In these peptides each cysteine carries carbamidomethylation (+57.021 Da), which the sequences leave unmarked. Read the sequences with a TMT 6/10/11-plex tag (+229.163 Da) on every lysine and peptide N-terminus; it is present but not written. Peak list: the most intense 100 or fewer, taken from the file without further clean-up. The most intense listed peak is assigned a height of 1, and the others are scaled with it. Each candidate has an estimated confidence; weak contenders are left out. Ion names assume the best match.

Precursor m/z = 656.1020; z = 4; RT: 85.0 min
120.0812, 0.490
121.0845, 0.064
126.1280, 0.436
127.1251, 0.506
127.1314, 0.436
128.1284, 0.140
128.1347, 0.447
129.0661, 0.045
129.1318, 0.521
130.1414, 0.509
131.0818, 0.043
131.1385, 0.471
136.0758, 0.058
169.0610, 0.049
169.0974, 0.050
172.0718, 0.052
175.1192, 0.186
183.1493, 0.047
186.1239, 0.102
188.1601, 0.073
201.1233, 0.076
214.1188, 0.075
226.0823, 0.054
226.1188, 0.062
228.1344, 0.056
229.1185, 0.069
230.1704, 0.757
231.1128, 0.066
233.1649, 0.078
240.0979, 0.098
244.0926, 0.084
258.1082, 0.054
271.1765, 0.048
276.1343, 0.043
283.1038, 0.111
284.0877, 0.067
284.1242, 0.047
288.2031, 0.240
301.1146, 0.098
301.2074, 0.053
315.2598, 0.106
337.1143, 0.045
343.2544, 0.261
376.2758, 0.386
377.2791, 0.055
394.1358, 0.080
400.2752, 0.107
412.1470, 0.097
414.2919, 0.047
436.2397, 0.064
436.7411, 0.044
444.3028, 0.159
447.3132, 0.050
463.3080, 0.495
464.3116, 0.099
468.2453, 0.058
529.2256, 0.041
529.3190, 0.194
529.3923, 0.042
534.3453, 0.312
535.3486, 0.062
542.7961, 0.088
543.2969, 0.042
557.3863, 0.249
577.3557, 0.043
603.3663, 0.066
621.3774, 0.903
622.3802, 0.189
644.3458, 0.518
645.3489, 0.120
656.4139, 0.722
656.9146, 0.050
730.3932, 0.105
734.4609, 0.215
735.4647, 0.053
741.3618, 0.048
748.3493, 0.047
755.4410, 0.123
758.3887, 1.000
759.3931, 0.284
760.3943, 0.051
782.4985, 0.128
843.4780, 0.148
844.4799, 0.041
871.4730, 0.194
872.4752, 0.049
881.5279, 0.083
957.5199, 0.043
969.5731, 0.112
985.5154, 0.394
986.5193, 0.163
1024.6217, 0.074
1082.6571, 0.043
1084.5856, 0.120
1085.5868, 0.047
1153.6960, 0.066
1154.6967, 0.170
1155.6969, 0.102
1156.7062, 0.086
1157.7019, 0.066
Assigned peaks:
376.2758  y1 +K
463.3080  y2 +S
534.3453  y3 +A
621.3774  y4 +S
734.4609  y5 +I
881.5279  y6 +F
343.2544  b1 +L
400.2752  b2 +G
529.3190  b3 +E
644.3458  b4 +D
758.3887  b5 +N
871.4730  b6 +I
985.5154  b7 +N
1084.5856  b8 +V
603.3663  y4-18
741.3618  b5-17
315.2598  a1
730.3932  a5
843.4780  a6
957.5199  a7
172.0718  internal GN
186.1239  internal NV-28
201.1233  internal IS
214.1188  internal NV
226.0823  internal NE-18
228.1344  internal NI
229.1185  internal VE
240.0979  internal EQ-18
244.0926  internal NE
258.1082  internal EQ
276.1343  internal QF
283.1038  internal EGN-18
301.1146  internal EGN
120.0812  immonium F
230.1704  intact tag
126.1280  reporter
127.1251  reporter
127.1314  reporter
128.1284  reporter
128.1347  reporter
129.1318  reporter
130.1414  reporter
131.1385  reporter
121.0845  immonium F+i
377.2791  y1+i
464.3116  y2+i
535.3486  y3+i
622.3802  y4+i
645.3489  b4+i
735.4647  y5+i
759.3931  b5+i
760.3943  b5+2i
844.4799  a6+i
872.4752  b6+i
986.5193  b7+i
1085.5868  b8+i
Candidate: LGEDNINVVEGNEQFISASK (99%)
PTMs: only the fixed ones; Precursor error: +1.5 ppm; Share of listed intensity explained: 75%; Backbone bonds with an ion: 14 of 19; Protein match: Serine protease 1 (PRSS1, P00760); Protein positions: 73-92; Taxon: Bos taurus; Precursor neutral mass: 2620.379 Da; Order not fixed by the main ion series: V9-Q14

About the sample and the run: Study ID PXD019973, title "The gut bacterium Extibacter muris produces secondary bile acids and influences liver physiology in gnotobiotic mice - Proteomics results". The sample analysed here came from Mus musculus. Recorded for this sample: material: liver. Protein digestion was performed with trypsin. Spectra from Q Exactive HF.